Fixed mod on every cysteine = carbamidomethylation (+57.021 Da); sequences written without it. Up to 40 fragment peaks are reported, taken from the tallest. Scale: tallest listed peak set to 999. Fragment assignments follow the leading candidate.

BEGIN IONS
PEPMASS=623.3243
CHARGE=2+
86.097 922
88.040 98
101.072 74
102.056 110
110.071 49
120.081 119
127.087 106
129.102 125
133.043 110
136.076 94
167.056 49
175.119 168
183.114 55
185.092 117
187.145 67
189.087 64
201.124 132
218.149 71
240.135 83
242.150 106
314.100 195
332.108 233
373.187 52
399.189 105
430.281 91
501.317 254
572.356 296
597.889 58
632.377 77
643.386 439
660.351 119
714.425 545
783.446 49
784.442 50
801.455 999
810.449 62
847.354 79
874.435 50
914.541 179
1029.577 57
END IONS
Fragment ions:
mz,ion
175.119,y1
430.281,y4
501.317,y5
572.356,y6
643.386,y7
714.425,y8
801.455,y9
914.541,y10
1029.577,y11
332.108,b3
783.446,y9-18
784.442,y9-17
314.100,b3-18
102.056,a1
189.087,a2
183.114,internal LS-18
201.124,internal LS
86.097,immonium L/I
88.040,immonium D
Best candidate: ESDLSAAAALAAR - 0.99
Chemical formula: C51H88N16O20 | Calculated mass: 1244.6361 Da | Share of listed intensity explained: 74% | Bond coverage: 9 of 12 | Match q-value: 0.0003 | Species: Pseudomonas aeruginosa | Residues whose order the peaks leave open: E1-S2, L10-A12

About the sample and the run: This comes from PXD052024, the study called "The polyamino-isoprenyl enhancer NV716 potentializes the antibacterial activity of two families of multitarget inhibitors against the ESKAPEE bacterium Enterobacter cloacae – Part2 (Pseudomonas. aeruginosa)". Sample species: Pseudomonas aeruginosa BWHPSA046. Experimental condition: strain: PAO1; material: total cell lysate; extract: streptavidin enrichment of desthiobiotin-clicked proteins. Protein cleavage by trypsin. Acquired on Q Exactive Plus. Peaks come from MaxQuant's processed lists, in which most multiply charged fragments are given as 1+.